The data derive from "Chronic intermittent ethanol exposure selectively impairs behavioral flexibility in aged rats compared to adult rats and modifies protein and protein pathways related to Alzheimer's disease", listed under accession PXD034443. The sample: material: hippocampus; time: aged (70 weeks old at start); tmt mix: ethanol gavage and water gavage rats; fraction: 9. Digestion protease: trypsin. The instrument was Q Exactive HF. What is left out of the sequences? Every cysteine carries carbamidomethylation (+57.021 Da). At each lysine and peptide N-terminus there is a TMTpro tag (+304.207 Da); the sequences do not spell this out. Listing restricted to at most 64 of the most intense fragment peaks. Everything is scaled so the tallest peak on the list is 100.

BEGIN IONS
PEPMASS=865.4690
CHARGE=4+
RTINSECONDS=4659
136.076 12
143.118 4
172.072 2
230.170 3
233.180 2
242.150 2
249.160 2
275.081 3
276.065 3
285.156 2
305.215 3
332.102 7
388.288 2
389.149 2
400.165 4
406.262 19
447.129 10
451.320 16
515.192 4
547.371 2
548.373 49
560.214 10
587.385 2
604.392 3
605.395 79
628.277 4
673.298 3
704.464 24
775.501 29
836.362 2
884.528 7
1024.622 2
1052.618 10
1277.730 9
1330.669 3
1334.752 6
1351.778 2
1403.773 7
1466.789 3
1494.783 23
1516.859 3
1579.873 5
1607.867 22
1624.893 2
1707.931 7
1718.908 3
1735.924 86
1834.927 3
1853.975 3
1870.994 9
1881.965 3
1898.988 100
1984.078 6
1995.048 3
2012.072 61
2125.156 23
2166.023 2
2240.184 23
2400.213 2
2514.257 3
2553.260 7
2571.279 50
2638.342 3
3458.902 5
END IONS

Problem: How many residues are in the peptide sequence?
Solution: The peptide has 26 residues.

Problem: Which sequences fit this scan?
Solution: TPPQRPAPQGCLQYILDCNGIAVGPK, 99%

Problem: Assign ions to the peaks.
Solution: {"b14": 1898.988, "b13": 1735.924, "y3": 605.395, "b15": 2012.072, "b20": 2571.279, "y2": 548.373, "y5": 775.501, "y4": 704.464, "b11": 1494.783, "b17": 2240.184, "b16": 2125.156, "b12": 1607.867, "b1": 406.262, "y1": 451.320, "Imm-Y": 136.076, "b7": 1052.618, "internal DCNG": 447.129, "b9": 1277.730, "a14": 1870.994, "b20-18": 2553.260, "internal CNG": 332.102, "a13": 1707.931, "b5": 884.528, "a15": 1984.078, "b10": 1334.752, "a12": 1579.873, "internal CN": 275.081, "b13-17": 1718.908, "internal DC": 276.065, "tag ion": 305.215, "b15-17": 1995.048, "b19": 2514.257, "b14-17": 1881.965, "a11": 1466.789, "internal NG": 172.072, "b18": 2400.213, "internal LQ": 242.150, "a7": 1024.622, "y3-18": 587.385, "internal NGI": 285.156, "internal LDC": 389.149}

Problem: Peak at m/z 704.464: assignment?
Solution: The peak at m/z 704.464 belongs to y4, i.e. the last 4 residues (VGPK), charge 1+.

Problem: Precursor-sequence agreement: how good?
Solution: The calculated m/z is 865.4688, so the error is +0.3 ppm.

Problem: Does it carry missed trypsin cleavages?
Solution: Missed cleavages: none.